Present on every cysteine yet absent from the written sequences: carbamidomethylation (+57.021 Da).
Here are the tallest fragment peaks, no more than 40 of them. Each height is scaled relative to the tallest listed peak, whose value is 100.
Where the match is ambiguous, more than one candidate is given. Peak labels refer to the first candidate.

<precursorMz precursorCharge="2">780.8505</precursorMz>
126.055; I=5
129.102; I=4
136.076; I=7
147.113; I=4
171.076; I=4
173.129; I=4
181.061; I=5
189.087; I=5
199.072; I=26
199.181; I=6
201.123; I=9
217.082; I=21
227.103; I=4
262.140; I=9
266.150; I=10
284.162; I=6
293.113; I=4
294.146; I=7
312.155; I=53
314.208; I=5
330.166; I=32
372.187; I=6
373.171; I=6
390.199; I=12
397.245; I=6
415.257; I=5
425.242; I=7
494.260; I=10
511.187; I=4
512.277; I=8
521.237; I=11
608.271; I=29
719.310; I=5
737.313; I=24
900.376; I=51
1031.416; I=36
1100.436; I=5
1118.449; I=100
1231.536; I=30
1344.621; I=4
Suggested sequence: no reliable match
Observed mass: 1559.686 Da

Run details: Salivary glands of four mature females per species dissected, sonicated in extraction buffer, centrifuged; reduced, alkylated, 2D Clean-Up Kit, in-solution trypsin digestion; nanoLC-ESI Q Exactive Plus, positive mode. Proteins were proteolysed with trypsin. Spectra were acquired on Q Exactive Plus.